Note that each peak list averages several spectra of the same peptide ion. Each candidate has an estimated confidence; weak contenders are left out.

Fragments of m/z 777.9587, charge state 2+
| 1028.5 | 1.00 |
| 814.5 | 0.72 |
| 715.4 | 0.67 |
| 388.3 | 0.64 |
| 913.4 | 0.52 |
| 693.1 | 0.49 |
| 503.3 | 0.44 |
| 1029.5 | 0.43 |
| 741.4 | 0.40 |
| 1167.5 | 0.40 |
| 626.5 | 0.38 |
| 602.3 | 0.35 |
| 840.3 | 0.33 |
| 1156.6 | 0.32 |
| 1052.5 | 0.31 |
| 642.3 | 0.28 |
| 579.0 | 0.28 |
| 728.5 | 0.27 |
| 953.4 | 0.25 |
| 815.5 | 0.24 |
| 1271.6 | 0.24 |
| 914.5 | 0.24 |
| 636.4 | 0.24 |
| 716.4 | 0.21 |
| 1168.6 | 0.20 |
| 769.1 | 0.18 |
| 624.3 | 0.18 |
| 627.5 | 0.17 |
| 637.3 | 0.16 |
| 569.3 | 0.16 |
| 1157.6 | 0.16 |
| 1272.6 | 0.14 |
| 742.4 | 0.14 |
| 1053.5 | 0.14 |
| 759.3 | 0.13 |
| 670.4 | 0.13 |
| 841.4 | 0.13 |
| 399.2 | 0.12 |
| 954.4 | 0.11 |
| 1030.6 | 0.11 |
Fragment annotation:
| m/z | ion |
|---|---|
| 388.3 | y4 |
| 399.2 | b4 |
| 503.3 | y5 |
| 579.0 | y11^2 |
| 602.3 | y6 |
| 624.3 | b6-H2O |
| 636.4 | y12^2 |
| 642.3 | b6 |
| 693.1 | y13^2 |
| 715.4 | y7 |
| 716.4 | y7 13C |
| 728.5 | y14^2 |
| 741.4 | b7 |
| 742.4 | b7 13C |
| 769.1 | prec-H2O^2 |
| 814.5 | y8 |
| 815.5 | y8 13C |
| 840.3 | b8 |
| 841.4 | b8 13C |
| 913.4 | y9 |
| 914.5 | y9 13C |
| 953.4 | b9 |
| 954.4 | b9 13C |
| 1028.5 | y10 |
| 1029.5 | y10 13C |
| 1052.5 | b10 |
| 1053.5 | b10 13C |
| 1156.6 | y11 |
| 1157.6 | y11 13C |
| 1167.5 | b11 |
| 1168.6 | b11 13C |
| 1271.6 | y12 |
| 1272.6 | y12 13C |
First choice: VAIDKDVVLVDAGLK (0.99)
Monoisotopic mass: 1553.9029 Da
Backbone bonds with an ion: 11 of 14
From protein: Small ribosomal subunit protein bS1 (rpsA, P0AG67)
Residues: 29-43
Taxon: Escherichia coli
Order taken from the database: A12-K15

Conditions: The sample material stems from Escherichia coli. Precursors were fragmented using CID. Low-resolution MS/MS; allow 0.5 m/z on fragment masses.